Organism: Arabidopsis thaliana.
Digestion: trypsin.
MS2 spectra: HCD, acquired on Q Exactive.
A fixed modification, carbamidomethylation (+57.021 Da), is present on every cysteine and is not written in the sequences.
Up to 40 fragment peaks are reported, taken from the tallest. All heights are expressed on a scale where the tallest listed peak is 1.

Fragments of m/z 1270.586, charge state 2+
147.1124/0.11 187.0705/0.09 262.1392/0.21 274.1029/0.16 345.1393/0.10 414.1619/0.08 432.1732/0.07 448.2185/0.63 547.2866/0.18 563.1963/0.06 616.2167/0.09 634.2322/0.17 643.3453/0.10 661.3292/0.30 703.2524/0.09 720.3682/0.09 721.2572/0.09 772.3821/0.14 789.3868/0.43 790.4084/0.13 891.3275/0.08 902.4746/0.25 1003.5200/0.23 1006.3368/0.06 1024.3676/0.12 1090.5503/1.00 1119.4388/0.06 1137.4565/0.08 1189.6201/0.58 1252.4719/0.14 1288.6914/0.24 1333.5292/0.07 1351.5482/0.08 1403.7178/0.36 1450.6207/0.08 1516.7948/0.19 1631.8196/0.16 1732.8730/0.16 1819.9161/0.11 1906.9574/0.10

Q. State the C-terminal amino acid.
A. The residue is lysine (K).

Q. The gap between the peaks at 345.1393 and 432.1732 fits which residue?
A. Here the gap is 87.0339, a match for serine (S) with its residue mass of 87.0320.

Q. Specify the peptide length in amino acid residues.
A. Residues: 24.

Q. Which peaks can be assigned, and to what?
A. y1 +K at 147.1124, y2 +D at 262.1392, y3 +W at 448.2185, y4 +V at 547.2866, y5 +N at 661.3292, y6 +Q at 789.3868, y7 +I at 902.4746, y8 +T at 1003.5200, y9 +S at 1090.5503, y10 +V at 1189.6201, y11 +V at 1288.6914, y12 +D at 1403.7178, y13 +L at 1516.7948, y14 +D at 1631.8196, y15 +T at 1732.8730, y16 +S at 1819.9161, y17 +S at 1906.9574, b4 at 345.1393, b5 +S at 432.1732, b7 +SD at 634.2322, b8 +S at 721.2572, b11 +STD at 1024.3676, b12 +L at 1137.4565, b13 +D at 1252.4719, b14 +V at 1351.5482, b15 +V at 1450.6207, b5-H2O at 414.1619, b7-H2O at 616.2167, b8-H2O at 703.2524, b10-H2O at 891.3275, b12-H2O at 1119.4388, b14-H2O at 1333.5292, int(GE) at 187.0705, int(SGE) at 274.1029

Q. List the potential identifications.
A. ASGESSDSSTDLDVVSTIQNVWDK, probability 0.99

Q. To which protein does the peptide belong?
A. Protein CURVATURE THYLAKOID 1C, chloroplastic (CURT1C, Q9M812), residues 56 to 79; the same sequence is also encoded elsewhere (other genes: 1).